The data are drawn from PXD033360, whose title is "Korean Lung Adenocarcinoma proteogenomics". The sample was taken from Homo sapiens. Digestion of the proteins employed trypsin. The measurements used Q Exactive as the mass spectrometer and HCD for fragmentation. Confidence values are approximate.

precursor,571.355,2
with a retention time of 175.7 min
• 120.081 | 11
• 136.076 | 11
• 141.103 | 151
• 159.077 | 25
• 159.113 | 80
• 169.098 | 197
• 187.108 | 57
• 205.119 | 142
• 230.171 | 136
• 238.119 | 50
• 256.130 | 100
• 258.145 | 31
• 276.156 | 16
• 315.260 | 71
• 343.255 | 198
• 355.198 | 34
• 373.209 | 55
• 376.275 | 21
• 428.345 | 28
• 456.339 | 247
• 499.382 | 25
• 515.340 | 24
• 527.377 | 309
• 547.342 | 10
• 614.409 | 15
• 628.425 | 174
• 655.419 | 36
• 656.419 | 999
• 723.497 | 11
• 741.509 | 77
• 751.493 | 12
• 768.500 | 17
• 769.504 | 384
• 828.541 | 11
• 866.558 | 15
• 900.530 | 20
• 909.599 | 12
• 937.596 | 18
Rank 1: [TMT6plex]-LLAELPASV
Estimated confidence: firm
Molecular formula: C50[13C]4H93N10[15N]O15
Bonds covered: 7 of 8
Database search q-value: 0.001
Protein match: Flotillin-2 (FLOT2, Q14254)
Protein positions: 398-406
Neutral mass: 1140.695 Da
Termini: one end was not made by the enzyme
Order not shown by the fragments: S8-V9
Peak assignments:
205.12	y2
276.16	y3
373.21	y4
343.26	b1
456.34	b2
527.38	b3
656.42	b4
769.50	b5
866.56	b6
937.60	b7
187.11	y2-H2O
258.15	y3-H2O
355.20	y4-H2O
751.49	b5-H2O
315.26	a1
428.35	a2
499.38	a3
628.43	a4
741.51	a5
909.60	a7
141.10	int. PA-CO
159.08	int. AS
169.10	int. PA
238.12	int. PAS-H2O
256.13	int. PAS
230.17	tag ion